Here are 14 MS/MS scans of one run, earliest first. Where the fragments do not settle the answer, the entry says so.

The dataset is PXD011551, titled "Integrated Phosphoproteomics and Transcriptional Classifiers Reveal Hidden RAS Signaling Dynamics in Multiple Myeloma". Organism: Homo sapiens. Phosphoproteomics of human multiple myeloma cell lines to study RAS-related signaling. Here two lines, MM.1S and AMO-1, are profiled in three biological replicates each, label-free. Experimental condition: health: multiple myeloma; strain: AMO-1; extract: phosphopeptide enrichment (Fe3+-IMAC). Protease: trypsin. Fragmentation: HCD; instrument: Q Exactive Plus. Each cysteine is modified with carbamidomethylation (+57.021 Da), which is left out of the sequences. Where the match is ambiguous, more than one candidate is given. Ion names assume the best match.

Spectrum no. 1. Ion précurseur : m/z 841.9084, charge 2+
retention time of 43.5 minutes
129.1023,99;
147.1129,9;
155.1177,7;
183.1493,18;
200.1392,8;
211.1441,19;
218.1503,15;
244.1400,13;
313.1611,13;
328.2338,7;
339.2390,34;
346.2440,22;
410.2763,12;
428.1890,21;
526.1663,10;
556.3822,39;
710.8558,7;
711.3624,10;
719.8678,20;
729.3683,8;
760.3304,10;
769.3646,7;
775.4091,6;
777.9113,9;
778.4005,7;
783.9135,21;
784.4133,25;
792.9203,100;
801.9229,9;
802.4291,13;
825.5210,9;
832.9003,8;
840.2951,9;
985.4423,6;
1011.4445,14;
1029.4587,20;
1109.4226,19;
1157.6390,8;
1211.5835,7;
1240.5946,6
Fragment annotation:
- 792.9203: parent-H3PO4(2+)
- 129.1023: y1-H2O
- 556.3822: y5
- 339.2390: internal-PLK
- 346.2440: y3
- 428.1890: b4-H3PO4
- 1029.4587: b11-H3PO4
- 719.8678: b15-H3PO4(2+)
- 1109.4226: b11-H2O
- 211.1441: internal-PL
- 183.1493: internal-PL-CO
- 218.1503: y2
- 244.1400: b2
- 313.1611: b3-H3PO4
- 410.2763: internal-PLKA
- 526.1663: b4
- 840.2951: b8-H2O
- 825.5210: y8
- 147.1129: y1
- 200.1392: y2-H2O
- 832.9003: parent-H2O(2+)
- 328.2338: y3-H2O
Best match: RSS(+79.97)DTSGSPATPLKAK
How sure: 85%
Also possible: RS(+79.97)SDTSGSPATPLKAK (confidence 15%)
The doubt is over which residue is modified.

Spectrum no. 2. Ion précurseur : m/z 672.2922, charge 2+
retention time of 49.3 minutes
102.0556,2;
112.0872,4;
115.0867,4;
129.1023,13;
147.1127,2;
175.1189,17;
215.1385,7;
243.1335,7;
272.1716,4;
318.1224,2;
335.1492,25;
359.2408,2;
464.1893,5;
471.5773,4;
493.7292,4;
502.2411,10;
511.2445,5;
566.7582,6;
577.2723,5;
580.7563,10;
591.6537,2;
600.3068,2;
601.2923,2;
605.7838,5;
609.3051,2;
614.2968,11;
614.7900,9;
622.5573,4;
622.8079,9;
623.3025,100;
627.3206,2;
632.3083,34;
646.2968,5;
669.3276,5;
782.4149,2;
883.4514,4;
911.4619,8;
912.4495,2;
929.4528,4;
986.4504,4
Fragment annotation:
- 623.3025: parent-H3PO4(2+)
- 335.1492: y2
- 175.1189: y1
- 502.2411: y8-H3PO4(2+)
- 911.4619: b8-H3PO4
- 243.1335: b2
- 215.1385: a2
- 566.7582: y9-H3PO4(2+)
- 646.2968: y5-H3PO4
- 577.2723: y4
- 669.3276: b6-H3PO4
- 464.1893: y3
- 112.0872: imm. R-NH3
- 600.3068: b5
- 318.1224: y2-NH3
- 782.4149: b7-H3PO4
- 102.0556: imm. E
Best match: LENSRS(+79.97)LECR
How sure: 98%

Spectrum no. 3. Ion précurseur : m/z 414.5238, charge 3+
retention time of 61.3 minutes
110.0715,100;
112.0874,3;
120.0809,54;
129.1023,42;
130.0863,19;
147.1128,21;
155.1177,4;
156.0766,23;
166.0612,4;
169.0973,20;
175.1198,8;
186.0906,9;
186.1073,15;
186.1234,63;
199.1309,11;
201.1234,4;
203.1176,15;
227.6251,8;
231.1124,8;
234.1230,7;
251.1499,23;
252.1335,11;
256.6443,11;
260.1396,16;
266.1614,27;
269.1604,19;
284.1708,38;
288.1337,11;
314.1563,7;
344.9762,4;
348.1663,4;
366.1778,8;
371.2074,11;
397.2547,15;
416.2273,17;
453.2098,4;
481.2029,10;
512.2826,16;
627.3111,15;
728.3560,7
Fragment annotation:
- 110.0715: imm. H
- 186.1234: b2
- 120.0809: imm. F
- 129.1023: y1-H2O
- 284.1708: y2
- 266.1614: y2-H2O
- 251.1499: internal-LH
- 147.1128: y1
- 169.0973: b2-NH3
- 269.1604: b3-H3PO4
- 130.0863: y1-NH3
- 416.2273: b4-H3PO4
- 512.2826: y4
- 627.3111: y5
- 397.2547: y3
- 256.6443: y4(2+)
- 199.1309: y3(2+)
- 481.2029: internal-DDLH
- 366.1778: internal-DLH
- 728.3560: y6
- 314.1563: y5(2+)
Best match: KGT(+79.97)FTDDLHK
How sure: 98%

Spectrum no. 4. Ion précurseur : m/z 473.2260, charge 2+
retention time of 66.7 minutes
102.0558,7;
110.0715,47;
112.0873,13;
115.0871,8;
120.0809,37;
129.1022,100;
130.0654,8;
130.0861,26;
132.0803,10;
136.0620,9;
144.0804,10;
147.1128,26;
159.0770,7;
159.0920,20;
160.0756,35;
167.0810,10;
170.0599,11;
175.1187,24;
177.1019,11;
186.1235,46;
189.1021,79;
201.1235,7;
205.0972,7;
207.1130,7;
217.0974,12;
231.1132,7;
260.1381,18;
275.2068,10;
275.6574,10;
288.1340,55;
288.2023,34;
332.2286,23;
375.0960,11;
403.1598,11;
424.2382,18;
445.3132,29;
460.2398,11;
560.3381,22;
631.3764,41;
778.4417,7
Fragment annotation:
- 129.1022: y1-H2O
- 288.1340: b3-H3PO4
- 631.3764: y6
- 120.0809: imm. F
- 445.3132: y4
- 130.0861: y1-NH3
- 147.1128: y1
- 332.2286: y3
- 560.3381: y5
- 424.2382: parent-H3PO4(2+)
- 217.0974: b2-H3PO4
- 403.1598: b4-H3PO4
- 275.2068: y2
- 778.4417: y7
Best match: S(+79.97)FADIGKK
How sure: 99%

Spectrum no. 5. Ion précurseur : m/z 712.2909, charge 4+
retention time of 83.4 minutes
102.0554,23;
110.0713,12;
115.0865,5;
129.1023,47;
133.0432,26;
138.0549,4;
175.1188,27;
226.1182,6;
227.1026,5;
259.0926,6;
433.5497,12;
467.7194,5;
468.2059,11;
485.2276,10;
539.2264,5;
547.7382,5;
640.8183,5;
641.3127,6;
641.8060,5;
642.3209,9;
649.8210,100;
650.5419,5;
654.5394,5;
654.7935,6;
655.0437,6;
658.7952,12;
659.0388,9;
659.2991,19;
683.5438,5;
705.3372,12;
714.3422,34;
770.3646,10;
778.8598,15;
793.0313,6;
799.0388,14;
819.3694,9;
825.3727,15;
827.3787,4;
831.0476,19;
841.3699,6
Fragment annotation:
- 649.8210: y11(2+)
- 714.3422: y12(2+)
- 175.1188: y1
- 133.0432: a1
- 102.0554: imm. E
- 778.8598: y13(2+)
- 110.0713: imm. H
- 705.3372: y12-H2O(2+)
- 433.5497: y11(3+)
- 468.2059: b4-NH3
- 485.2276: b4
- 641.3127: y11-NH3(2+)
- 259.0926: internal-EE
- 640.8183: y11-H2O(2+)
- 227.1026: internal-EP
- 827.3787: y14-NH3(2+)
Best match: CPARLS(+79.97)DS(+79.97)ENEEPSRGQMTQTHR
How sure: 85%
Also possible: anything else (confidence 15%)

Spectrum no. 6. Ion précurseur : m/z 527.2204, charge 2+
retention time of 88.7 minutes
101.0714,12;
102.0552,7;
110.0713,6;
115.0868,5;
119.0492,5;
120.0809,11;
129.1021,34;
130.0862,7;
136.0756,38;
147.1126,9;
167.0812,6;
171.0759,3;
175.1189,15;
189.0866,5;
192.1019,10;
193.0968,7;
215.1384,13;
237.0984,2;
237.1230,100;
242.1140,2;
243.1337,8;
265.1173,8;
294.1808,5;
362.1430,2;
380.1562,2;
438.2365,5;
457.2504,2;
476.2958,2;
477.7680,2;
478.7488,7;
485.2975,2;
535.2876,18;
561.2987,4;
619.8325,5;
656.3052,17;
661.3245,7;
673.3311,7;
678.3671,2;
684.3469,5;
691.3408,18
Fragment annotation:
- 237.1230: a2
- 136.0756: imm. Y
- 129.1021: y1-H2O
- 535.2876: y5
- 691.3408: y7-H3PO4
- 120.0809: imm. F
- 147.1126: y1
- 265.1173: b2
- 130.0862: y1-NH3
- 294.1808: y2
- 438.2365: y4
- 242.1140: internal-SPG
Best match: TYS(+79.97)SPGSFK
How sure: 50%
Also possible: TYSS(+79.97)PGSFK (confidence 45%)
The doubt is over which residue is modified.

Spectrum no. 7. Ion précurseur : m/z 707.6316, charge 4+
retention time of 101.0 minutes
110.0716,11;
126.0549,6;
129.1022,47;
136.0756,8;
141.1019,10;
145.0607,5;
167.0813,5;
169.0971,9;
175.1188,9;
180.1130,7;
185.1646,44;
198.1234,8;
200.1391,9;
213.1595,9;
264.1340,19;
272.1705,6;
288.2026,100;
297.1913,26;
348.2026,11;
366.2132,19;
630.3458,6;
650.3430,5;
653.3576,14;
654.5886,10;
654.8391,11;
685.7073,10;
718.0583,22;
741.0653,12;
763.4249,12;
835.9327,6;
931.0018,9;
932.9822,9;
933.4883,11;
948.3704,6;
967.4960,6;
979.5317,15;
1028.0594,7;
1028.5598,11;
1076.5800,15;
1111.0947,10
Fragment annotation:
- 288.2026: y2
- 185.1646: a2
- 297.1913: internal-PAK
- 718.0583: y20(3+)
- 366.2132: y10(3+)
- 979.5317: y18(2+)
- 1076.5800: y20(2+)
- 653.3576: y18(3+)
- 763.4249: y14(2+)
- 654.8391: y24(4+) M+1
- 1028.5598: y19(2+) M+1
- 110.0716: imm. H
- 1111.0947: y21-H3PO4(2+)
- 654.5886: y24(4+)
- 685.7073: y19(3+)
- 141.1019: internal-PA-CO
- 213.1595: b2
- 200.1391: internal-AK
- 931.0018: y17(2+)
- 175.1188: y1
- 169.0971: internal-PA
- 1028.0594: y19(2+)
- 967.4960: b9
Best match: VIPAKS(+79.97)PPPPTHSTQLGAPSRKPDLR
How sure: 90%

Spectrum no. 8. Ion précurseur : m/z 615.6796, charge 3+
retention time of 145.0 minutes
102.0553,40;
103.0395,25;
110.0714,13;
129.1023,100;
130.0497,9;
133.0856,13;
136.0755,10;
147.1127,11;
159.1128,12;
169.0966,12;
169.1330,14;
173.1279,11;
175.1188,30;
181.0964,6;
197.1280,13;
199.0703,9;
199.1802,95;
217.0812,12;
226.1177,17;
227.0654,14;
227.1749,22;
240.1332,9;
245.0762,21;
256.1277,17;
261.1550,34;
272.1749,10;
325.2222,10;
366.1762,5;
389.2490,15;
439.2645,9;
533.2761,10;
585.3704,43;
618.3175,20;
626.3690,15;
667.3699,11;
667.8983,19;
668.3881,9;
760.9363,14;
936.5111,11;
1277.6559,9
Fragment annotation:
- 129.1023: y1-H2O
- 199.1802: a2
- 585.3704: y5
- 261.1550: y2
- 227.1749: b2
- 626.3690: y11(2+)
- 389.2490: y3
- 760.9363: y14-H3PO4(2+)
- 147.1127: y1
- 325.2222: internal-PVK
- 439.2645: internal-PVKN
Best match: IISVT(+79.97)PVKNIDPVKNK
How sure: 85%
Also possible: anything else (confidence 15%)

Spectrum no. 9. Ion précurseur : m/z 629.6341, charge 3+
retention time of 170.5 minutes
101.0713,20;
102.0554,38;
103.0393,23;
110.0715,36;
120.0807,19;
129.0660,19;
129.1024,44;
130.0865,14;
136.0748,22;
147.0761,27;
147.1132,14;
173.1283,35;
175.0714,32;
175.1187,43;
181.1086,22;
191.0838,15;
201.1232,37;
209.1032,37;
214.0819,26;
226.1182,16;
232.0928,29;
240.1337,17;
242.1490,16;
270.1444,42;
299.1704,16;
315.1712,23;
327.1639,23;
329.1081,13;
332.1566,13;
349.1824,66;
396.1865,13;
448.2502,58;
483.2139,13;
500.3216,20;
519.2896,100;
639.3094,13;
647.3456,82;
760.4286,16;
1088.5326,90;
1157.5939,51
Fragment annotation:
- 519.2896: y5
- 647.3456: y6
- 349.1824: y3
- 448.2502: y4
- 1157.5939: y12-H3PO4
- 175.1187: y1
- 270.1444: b3-H2O
- 201.1232: internal-SI
- 173.1283: internal-SI-CO
- 175.0714: b2
- 232.0928: internal-SGS
- 147.0761: a2
- 214.0819: internal-SGS-H2O
- 315.1712: y6-H2O(2+)
- 101.0713: imm. Q
- 760.4286: y7
- 242.1490: internal-LQ
- 299.1704: internal-QAV
- 332.1566: y3-NH3
Best match: SSISGSLPS(+79.97)SGSLQAVSSR
How sure: 35%
Also possible: SSISGSLPSS(+79.97)GSLQAVSSR (confidence 25%); SSISGSLPSSGS(+79.97)LQAVSSR (confidence 20%); anything else (confidence 20%)
The doubt is over which residue is modified.

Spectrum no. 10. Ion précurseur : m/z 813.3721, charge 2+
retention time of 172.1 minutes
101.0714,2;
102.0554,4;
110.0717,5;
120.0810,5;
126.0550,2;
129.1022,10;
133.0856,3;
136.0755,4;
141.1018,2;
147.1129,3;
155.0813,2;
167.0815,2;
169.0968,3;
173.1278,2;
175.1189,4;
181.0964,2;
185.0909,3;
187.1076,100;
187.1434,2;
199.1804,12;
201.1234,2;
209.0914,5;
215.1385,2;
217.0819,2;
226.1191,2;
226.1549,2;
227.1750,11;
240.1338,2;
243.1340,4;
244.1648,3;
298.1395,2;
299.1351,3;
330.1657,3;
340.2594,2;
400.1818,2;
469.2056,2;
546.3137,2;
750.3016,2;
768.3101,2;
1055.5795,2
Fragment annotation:
- 187.1076: y2
- 199.1804: a2
- 227.1750: b2
- 102.0554: imm. E
- 243.1340: internal-IE
- 299.1351: internal-PSN
- 169.0968: y2-H2O
- 185.0909: internal-PS
- 167.0815: internal-PS-H2O
- 400.1818: internal-PSNT
- 298.1395: y3-H2O
- 215.1385: internal-IE-CO
- 340.2594: b3
Best match: LIIES(+79.97)PSNTSSTEPA
How sure: 20%
Also possible: LIIESPSNTS(+79.97)STEPA (confidence 10%); LIIESPSNTSS(+79.97)TEPA (confidence 10%); LIIESPS(+79.97)NTSSTEPA (confidence 5%); anything else (confidence 55%)
The doubt is over which residue is modified.

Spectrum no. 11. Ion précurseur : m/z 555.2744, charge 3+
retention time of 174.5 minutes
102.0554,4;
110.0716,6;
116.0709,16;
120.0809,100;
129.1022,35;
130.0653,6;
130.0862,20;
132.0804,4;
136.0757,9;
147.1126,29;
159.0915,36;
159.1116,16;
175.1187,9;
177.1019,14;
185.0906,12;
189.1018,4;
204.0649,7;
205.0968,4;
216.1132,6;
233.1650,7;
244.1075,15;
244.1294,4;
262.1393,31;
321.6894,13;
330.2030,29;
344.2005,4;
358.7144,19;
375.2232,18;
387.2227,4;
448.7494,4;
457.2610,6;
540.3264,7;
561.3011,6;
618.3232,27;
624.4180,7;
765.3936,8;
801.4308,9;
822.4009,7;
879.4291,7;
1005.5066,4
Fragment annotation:
- 120.0809: imm. F
- 159.0915: imm. W
- 129.1022: y1-H2O
- 262.1393: y2
- 147.1126: y1
- 618.3232: y5
- 130.0862: y1-NH3
- 375.2232: y3
- 244.1075: internal-GW
- 177.1019: internal-FG-CO
- 801.4308: b8-H3PO4
- 765.3936: y6
- 879.4291: y8
- 540.3264: b5-H3PO4
- 216.1132: internal-GW-CO
- 561.3011: y4
- 205.0968: internal-FG
- 344.2005: b6-H3PO4(2+)
- 244.1294: y2-H2O
Best match: KRSVS(+79.97)FGGFGWIDK
How sure: 55%
Also possible: KRS(+79.97)VSFGGFGWIDK (confidence 45%)
The doubt is over which residue is modified.

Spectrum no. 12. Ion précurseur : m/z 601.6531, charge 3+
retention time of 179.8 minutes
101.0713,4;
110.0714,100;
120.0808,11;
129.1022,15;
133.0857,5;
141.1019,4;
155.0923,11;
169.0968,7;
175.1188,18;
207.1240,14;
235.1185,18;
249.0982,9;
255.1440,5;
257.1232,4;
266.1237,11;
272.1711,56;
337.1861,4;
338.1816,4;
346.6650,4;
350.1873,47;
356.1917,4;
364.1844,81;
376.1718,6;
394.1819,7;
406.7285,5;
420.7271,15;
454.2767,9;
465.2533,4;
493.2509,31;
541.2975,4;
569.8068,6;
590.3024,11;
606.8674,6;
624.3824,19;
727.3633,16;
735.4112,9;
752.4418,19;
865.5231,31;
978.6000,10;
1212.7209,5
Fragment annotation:
- 110.0714: imm. H
- 364.1844: b6(2+)
- 272.1711: y2
- 865.5231: y8-H3PO4
- 493.2509: b4
- 624.3824: y6-H3PO4
- 752.4418: y7-H3PO4
- 175.1188: y1
- 235.1185: internal-PH
- 727.3633: b6
- 420.7271: b7(2+)
- 207.1240: internal-PH-CO
- 266.1237: b2
- 590.3024: b5
- 978.6000: y9-H3PO4
- 249.0982: b2-NH3
- 454.2767: y4-H3PO4
- 394.1819: b3
- 569.8068: b10(2+)
- 606.8674: y11-H3PO4(2+)
- 376.1718: b3-H2O
- 1212.7209: y11-H3PO4
- 255.1440: y2-NH3
- 101.0713: imm. Q
- 465.2533: a4
- 541.2975: b9(2+)
- 257.1232: internal-QQ
- 356.1917: internal-QQV
Best match: HQQVPHILQGLLS(+79.97)PR
How sure: 99%

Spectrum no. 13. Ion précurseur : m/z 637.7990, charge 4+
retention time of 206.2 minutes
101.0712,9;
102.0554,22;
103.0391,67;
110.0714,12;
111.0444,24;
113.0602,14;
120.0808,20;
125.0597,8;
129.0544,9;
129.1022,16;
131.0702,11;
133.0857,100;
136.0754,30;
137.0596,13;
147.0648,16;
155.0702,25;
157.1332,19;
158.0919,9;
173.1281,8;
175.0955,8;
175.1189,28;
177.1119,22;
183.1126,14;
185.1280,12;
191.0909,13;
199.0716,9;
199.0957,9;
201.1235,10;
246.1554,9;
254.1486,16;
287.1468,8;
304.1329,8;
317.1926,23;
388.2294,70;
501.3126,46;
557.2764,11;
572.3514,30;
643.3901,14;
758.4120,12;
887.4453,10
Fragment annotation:
- 388.2294: y4
- 501.3126: y5
- 572.3514: y6
- 136.0754: imm. Y
- 175.1189: y1
- 317.1926: y3
- 102.0554: imm. E
- 157.1332: internal-AI-CO
- 254.1486: b3-H2O
- 643.3901: y7
- 183.1126: b2-H2O
- 185.1280: internal-AI
- 758.4120: y8
- 887.4453: y9
- 201.1235: b2
- 246.1554: y2
- 158.0919: y1-NH3
- 101.0712: imm. Q
- 173.1281: a2
Best match: LSAIT(+79.97)MALQYGSESEEDAALAAAR
How sure: 25%
Also possible: LSAITMALQYGS(+79.97)ESEEDAALAAAR (confidence 20%); LSAITMALQYGSES(+79.97)EEDAALAAAR (confidence 20%); LS(+79.97)AITMALQYGSESEEDAALAAAR (confidence 15%); anything else (confidence 20%)
The doubt is over which residue is modified.

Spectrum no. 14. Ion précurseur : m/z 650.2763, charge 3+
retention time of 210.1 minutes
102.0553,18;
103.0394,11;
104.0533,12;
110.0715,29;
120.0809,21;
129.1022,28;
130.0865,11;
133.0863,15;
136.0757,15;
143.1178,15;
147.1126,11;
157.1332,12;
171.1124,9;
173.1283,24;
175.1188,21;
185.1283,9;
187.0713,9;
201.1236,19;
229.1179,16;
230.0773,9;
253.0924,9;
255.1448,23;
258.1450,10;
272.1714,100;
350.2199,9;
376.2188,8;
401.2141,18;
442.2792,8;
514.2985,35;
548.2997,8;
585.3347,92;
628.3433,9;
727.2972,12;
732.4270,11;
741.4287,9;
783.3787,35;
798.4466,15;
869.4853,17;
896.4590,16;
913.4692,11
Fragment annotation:
- 272.1714: y2
- 585.3347: y5
- 514.2985: y4
- 173.1283: a2
- 255.1448: y2-NH3
- 175.1188: y1
- 201.1236: b2
- 401.2141: y3
- 102.0553: imm. E
- 229.1179: internal-DL
- 798.4466: y8
- 143.1178: internal-VA-CO
- 157.1332: internal-AL-CO
- 913.4692: y9
- 171.1124: internal-VA
- 185.1283: internal-AL
- 230.0773: internal-DGG
- 741.4287: y7
Best match: SLS(+79.97)CLS(+79.97)DLDGGVALEPR
How sure: 90%